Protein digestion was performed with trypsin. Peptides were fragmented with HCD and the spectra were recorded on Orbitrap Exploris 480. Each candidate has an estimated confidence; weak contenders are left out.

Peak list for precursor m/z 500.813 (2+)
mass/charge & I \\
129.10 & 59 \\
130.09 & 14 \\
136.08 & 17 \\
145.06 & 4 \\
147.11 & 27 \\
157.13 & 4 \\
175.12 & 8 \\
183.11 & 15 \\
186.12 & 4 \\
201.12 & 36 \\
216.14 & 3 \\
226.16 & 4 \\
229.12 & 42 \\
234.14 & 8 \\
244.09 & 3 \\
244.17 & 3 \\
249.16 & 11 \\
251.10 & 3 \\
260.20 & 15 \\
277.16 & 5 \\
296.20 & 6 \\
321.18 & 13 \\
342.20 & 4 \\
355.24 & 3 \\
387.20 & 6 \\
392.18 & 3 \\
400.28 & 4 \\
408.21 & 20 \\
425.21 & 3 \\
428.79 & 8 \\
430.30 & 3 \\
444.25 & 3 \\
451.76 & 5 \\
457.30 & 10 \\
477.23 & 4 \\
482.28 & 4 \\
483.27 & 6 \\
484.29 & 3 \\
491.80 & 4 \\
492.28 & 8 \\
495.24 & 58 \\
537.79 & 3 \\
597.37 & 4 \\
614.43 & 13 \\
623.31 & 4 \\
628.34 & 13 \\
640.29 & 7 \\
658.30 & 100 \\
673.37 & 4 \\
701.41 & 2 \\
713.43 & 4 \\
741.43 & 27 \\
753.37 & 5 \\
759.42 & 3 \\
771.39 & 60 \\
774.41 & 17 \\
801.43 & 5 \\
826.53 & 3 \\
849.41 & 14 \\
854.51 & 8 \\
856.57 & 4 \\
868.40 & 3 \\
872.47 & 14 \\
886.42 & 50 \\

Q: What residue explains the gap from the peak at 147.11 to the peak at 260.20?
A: Observed difference: 113.09. Matching residue: leucine or isoleucine (L/I). Residue mass: 113.08.

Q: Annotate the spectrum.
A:
147.11	y1
260.20	y2
430.30	y4
614.43	y6
400.28	y8 2+
856.57	y9
428.79	y9 2+
457.30	y10 2+
145.06	b2
387.20	b5
628.34	b8
741.43	b9
854.51	b10
129.10	y1-H2O
130.09	y1-NH3
482.28	b6-H2O
277.16	b7-H2O 2+
713.43	a9
491.80	p-H2O 2+
355.24	internal-IAGI

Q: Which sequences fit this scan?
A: SGGGKIAGILK
Confidence in the match: confident, 99%